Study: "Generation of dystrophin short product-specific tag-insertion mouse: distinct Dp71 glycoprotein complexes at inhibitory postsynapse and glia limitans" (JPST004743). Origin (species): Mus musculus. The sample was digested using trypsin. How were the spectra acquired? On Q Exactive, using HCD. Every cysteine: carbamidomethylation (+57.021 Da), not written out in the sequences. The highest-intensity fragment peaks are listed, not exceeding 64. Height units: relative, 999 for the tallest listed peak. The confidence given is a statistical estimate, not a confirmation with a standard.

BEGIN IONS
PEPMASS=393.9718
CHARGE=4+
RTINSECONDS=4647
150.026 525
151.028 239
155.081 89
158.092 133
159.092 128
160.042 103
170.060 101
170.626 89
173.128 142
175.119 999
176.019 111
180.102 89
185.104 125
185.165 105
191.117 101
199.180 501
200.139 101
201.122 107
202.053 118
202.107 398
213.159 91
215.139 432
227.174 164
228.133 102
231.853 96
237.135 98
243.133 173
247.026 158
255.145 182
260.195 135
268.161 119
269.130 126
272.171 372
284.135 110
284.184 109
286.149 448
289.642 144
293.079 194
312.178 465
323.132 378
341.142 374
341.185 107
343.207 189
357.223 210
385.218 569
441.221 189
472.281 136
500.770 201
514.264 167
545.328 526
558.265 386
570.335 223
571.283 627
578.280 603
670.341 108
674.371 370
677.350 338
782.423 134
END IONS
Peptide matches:
1. [Formyl]-RTVEGVLIVHEHR: high
Modifications: formylation on the N-terminus
Precursor mass error: +3.1 ppm
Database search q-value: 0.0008
Source protein: Cleavage and polyadenylation specificity factor subunit 5 (Nudt21, Q9CQF3)
Position in protein: 78-90
Taxon: Mus musculus
Measured neutral mass: 1571.858 Da
Order not fixed by the main ion series: none
Ions assigned: y1 +R 175.12; y2 +H 312.18; y3 +E 441.22; y4 +H 578.28; y4^2+ 289.64; y5 +V 677.35; b1 +[Formyl]-R 185.10; b2 +T 286.15; b3 +V 385.22; b4 +E 514.26; b5 +G 571.28; b6 +V 670.34; y1-17 158.09; a3 357.22